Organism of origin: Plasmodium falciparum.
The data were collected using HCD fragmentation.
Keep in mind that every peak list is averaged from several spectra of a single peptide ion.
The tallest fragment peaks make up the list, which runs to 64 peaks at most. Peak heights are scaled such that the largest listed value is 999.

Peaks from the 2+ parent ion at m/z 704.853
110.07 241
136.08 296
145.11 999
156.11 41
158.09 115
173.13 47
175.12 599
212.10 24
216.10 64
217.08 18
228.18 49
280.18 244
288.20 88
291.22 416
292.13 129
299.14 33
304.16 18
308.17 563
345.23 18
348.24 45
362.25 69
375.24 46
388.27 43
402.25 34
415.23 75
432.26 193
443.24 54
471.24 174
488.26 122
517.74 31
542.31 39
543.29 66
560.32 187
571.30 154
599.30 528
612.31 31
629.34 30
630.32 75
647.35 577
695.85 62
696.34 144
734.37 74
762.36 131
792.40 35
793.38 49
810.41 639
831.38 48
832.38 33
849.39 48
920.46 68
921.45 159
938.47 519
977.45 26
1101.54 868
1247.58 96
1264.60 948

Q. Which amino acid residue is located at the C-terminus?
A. Residue: arginine (R).

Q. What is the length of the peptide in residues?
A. Number of residues: 10.

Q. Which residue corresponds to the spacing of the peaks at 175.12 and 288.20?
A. The gap comes to 113.08. The residue that fits is leucine or isoleucine (L/I), residue mass 113.08.

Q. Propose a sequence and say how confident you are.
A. (+144.10)-YYQYSQGSIR, very high

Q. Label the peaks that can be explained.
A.
m/z 136.08: imm. Y
m/z 145.11: intact tag
m/z 158.09: y1-NH3
m/z 175.12: y1
m/z 216.10: internal SQ
m/z 280.18: a1
m/z 288.20: y2
m/z 292.13: internal YQ
m/z 308.17: b1
m/z 375.24: y3
m/z 415.23: y4-NH3
m/z 432.26: y4
m/z 443.24: a2
m/z 471.24: b2
m/z 542.31: y5-H2O
m/z 543.29: y5-NH3
m/z 560.32: y5
m/z 571.30: a3
m/z 599.30: b3
m/z 629.34: y6-H2O
m/z 630.32: y6-NH3
m/z 647.35: y6
m/z 695.85: prec-H2O++
m/z 696.34: prec-NH3++
m/z 734.37: a4
m/z 762.36: b4
m/z 792.40: y7-H2O
m/z 793.38: y7-NH3
m/z 810.41: y7
m/z 831.38: b5-H2O
m/z 832.38: b5-H2O isotope
m/z 849.39: b5
m/z 920.46: y8-H2O
m/z 921.45: y8-NH3
m/z 938.47: y8
m/z 977.45: b6
m/z 1101.54: y9

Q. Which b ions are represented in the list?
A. b1, b2, b3, b4, b5 and b6.

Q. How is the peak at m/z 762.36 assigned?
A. Peak at m/z 762.36, assigned b4: the first 4 residues (YYQY), charge 1+.